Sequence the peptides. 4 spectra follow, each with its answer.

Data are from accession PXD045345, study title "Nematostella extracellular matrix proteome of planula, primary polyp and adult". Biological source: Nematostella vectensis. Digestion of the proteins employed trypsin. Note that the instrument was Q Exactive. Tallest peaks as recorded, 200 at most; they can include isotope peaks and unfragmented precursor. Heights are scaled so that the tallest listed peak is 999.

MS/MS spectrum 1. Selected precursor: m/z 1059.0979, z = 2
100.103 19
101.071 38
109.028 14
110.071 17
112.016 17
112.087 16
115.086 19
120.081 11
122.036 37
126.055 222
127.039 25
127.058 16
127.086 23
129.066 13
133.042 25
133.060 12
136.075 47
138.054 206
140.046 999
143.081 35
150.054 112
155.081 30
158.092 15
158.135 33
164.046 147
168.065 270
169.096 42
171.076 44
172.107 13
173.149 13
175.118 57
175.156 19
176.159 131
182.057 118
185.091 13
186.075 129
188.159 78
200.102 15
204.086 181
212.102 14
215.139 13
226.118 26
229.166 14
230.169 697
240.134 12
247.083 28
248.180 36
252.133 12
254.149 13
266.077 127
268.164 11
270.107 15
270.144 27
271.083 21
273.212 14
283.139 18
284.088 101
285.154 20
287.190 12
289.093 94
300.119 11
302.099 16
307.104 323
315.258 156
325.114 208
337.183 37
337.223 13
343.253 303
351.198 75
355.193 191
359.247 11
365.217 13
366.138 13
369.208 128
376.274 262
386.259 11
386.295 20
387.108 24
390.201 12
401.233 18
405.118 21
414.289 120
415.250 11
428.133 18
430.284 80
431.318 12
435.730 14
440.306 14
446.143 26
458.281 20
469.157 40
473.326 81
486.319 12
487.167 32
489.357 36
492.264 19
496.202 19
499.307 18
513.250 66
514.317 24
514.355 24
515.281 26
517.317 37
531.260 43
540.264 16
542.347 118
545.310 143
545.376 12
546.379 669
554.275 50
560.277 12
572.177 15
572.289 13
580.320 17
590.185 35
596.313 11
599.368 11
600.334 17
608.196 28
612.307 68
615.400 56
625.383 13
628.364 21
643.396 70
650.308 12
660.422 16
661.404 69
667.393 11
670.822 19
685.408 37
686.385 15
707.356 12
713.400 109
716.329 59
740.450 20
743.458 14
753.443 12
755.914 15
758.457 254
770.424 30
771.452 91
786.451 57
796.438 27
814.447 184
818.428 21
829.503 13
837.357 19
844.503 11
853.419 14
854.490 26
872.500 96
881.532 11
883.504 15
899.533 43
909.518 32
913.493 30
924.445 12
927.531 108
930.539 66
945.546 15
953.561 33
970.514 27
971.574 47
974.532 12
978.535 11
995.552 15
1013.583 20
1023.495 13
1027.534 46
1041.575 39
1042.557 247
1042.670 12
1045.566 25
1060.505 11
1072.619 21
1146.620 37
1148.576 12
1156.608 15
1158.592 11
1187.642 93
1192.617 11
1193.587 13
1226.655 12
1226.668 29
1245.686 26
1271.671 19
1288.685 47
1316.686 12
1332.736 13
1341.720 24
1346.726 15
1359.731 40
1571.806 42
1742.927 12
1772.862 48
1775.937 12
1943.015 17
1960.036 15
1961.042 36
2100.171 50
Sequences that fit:
1. [TMT6plex]-IAQTQTVTDTAPDGIK[TMT6plex]: firm
Fragment ions: y1 at 376.274; y2 at 489.357; y3 at 546.379; y4 at 661.404; y5 at 758.457; y6 at 829.503; y7 at 930.539; y8 at 1045.566; y9 at 1146.620; y10 at 1245.686; y11 at 1346.726; b1 at 343.253; b2 at 414.289; b3 at 542.347; b4 at 643.396; b5 at 771.452; b6 at 872.500; b7 at 971.574; b8 at 1072.619; b9 at 1187.642; b10 at 1288.685; b11 at 1359.731; b13 at 1571.806; y1-NH3 at 359.247; y5-H2O at 740.450; b4-H2O at 625.383; b5-H2O at 753.443; b6-H2O at 854.490; b7-H2O at 953.561; b10-NH3 at 1271.671; b11-H2O at 1341.720; a1 at 315.258; a2 at 386.295; a3 at 514.355; a4 at 615.400; a5 at 743.458; a6 at 844.503; int. TAP-H2O at 252.133; int. PDG at 270.107; int. TAP at 270.144; Imm-Q at 101.071; cleaved tag at 230.169

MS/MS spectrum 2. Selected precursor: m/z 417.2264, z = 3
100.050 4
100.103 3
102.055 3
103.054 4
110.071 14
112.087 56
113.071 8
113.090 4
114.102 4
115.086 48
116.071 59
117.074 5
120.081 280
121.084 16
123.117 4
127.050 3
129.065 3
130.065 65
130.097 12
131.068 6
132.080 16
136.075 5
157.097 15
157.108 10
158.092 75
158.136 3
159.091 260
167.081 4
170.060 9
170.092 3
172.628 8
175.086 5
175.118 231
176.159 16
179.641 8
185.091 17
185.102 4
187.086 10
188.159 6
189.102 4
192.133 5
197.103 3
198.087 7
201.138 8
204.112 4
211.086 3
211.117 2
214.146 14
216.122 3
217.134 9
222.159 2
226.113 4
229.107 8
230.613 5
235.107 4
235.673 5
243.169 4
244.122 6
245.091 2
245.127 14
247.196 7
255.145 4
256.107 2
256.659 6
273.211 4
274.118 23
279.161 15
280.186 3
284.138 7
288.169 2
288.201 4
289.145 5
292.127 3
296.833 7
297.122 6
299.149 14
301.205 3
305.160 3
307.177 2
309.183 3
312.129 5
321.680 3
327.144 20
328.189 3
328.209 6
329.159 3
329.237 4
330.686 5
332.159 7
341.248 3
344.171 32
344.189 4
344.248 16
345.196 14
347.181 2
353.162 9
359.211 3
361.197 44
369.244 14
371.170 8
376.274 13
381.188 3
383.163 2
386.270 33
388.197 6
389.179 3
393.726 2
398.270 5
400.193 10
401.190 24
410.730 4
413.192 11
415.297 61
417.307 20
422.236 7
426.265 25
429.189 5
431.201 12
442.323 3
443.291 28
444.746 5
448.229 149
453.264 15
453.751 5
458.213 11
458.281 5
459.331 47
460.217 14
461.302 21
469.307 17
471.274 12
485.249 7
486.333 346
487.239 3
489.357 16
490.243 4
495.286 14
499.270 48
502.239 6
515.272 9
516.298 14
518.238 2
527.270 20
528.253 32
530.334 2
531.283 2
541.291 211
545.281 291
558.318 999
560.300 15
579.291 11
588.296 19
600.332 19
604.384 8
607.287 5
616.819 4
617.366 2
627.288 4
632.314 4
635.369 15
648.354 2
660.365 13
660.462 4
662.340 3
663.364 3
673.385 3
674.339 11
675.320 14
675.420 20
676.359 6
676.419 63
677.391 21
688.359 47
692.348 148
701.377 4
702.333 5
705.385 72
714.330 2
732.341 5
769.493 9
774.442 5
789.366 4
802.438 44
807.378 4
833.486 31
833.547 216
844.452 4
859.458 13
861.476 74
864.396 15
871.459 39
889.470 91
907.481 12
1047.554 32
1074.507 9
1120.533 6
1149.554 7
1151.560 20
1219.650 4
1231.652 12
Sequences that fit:
1. [TMT6plex]-RGDFPSWR: firm
Fragment ions: y1 at 175.118; y2 at 361.197; y3 at 448.229; y4 at 545.281; y5 at 692.348; y6 at 807.378; y7 at 864.396; b1 at 386.270; b2 at 443.291; b3 at 558.318; b4 at 705.385; b5 at 802.438; b6 at 889.470; y1-H2O at 157.108; y1-NH3 at 158.092; y2-NH3 at 344.171; y3-NH3 at 431.201; y4-H2O at 527.270; y4-NH3 at 528.253; y5-H2O at 674.339; y5-NH3 at 675.320; y6-H2O at 789.366; b2-NH3 at 426.265; b3-NH3 at 541.291; b4-NH3 at 688.359; b4-H2O^2 at 344.189; b6-H2O at 871.459; a2 at 415.297; a4 at 677.391; a5 at 774.442; a6 at 861.476; int. PS-CO at 157.097; int. PS-H2O at 167.081; int. PS at 185.091; int. FP-CO at 217.134; int. FP at 245.127; int. SW-H2O at 256.107; int. SW at 274.118; int. FPS at 332.159; int. PSW-H2O at 353.162; int. PSW at 371.170; int. FPSW at 518.238; Imm-R-NH3 at 112.087; Imm-F at 120.081; Imm-W at 159.091; Imm-R-NH3+i at 113.090; Imm-F+i at 121.084

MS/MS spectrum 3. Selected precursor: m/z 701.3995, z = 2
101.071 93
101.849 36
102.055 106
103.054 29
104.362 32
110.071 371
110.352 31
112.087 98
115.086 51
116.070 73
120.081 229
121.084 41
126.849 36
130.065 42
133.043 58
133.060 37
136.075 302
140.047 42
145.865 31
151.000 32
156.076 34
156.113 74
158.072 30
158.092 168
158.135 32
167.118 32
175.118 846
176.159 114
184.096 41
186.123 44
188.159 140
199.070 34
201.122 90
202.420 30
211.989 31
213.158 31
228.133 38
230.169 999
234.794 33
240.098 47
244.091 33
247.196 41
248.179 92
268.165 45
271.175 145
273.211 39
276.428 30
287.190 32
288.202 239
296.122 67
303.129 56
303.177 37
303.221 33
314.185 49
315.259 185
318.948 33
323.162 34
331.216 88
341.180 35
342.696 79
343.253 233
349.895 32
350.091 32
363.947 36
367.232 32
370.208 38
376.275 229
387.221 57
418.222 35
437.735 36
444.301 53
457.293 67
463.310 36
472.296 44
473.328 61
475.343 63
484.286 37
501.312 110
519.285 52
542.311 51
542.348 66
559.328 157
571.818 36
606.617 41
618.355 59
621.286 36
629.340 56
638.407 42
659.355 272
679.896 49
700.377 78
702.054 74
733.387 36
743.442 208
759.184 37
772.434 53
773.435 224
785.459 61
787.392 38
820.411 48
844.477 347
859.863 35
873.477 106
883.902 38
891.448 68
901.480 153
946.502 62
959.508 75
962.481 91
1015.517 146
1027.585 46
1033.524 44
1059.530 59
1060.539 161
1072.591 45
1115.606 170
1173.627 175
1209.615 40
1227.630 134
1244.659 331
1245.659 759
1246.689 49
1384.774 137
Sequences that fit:
1. [TMT6plex]-INSDLENVLR: firm
Fragment ions: y1 at 175.118; y2 at 288.202; y4 at 501.312; y6 at 743.442; y9 at 1059.530; b1 at 343.253; b2 at 457.293; b4 at 659.355; b5 at 772.434; b6 at 901.480; b7 at 1015.517; y1-NH3 at 158.092; y2-NH3 at 271.175; y4-NH3 at 484.286; a1 at 315.259; Imm-E at 102.055; Imm-R-NH3 at 112.087; cleaved tag at 230.169

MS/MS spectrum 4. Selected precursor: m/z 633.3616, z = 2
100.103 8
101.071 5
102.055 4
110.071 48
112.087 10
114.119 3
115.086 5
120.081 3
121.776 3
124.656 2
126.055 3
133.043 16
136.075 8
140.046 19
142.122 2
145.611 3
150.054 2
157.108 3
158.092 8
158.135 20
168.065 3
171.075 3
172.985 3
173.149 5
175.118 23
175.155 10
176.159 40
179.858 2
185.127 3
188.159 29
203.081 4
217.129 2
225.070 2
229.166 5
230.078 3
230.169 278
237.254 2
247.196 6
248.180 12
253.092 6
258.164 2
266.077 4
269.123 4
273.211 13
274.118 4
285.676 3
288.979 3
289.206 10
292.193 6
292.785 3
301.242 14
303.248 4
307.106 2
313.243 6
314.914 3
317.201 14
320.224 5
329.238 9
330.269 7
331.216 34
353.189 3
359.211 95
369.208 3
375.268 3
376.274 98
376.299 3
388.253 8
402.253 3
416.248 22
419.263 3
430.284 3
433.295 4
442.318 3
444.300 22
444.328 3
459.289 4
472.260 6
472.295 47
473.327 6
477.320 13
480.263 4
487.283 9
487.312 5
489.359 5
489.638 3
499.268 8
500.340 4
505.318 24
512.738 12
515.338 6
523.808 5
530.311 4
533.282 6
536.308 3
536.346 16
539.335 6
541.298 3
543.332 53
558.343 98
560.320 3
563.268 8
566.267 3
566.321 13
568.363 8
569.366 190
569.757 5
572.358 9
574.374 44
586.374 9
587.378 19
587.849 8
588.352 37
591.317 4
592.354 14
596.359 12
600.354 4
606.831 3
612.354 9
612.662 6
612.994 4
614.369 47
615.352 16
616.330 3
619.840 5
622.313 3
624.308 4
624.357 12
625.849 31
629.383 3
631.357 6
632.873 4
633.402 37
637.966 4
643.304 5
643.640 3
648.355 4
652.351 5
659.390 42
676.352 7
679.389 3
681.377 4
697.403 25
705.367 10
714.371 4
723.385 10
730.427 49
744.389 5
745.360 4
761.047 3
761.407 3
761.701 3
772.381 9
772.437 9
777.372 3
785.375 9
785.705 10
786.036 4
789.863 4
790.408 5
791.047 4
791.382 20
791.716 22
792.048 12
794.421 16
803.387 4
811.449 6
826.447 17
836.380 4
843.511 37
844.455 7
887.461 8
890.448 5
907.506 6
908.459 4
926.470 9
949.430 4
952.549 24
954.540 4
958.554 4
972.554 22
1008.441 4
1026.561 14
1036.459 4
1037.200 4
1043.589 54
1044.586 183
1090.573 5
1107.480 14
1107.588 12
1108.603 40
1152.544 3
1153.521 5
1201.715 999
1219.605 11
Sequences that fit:
1. [TMT6plex]-ELAAM[Oxidation]EK[TMT6plex]: good
Fragment ions: y1 at 376.274; y2 at 505.318; y3 at 652.351; y4 at 723.385; y5 at 794.421; y6 at 907.506; b1 at 359.211; b2 at 472.295; b3 at 543.332; b4 at 614.369; b5 at 761.407; b6 at 890.448; y3-CH4SO at 588.352; y4-CH4SO at 659.390; y4-H2O^2 at 353.189; y5-CH4SO at 730.427; y6-CH4SO at 843.511; b4-H2O at 596.359; b5-CH4SO at 697.403; b6-CH4SO at 826.447; a1 at 331.216; a2 at 444.300; a3 at 515.338; a4 at 586.374; precursor-H2O^2 at 624.357; Imm-E at 102.055; cleaved tag at 230.169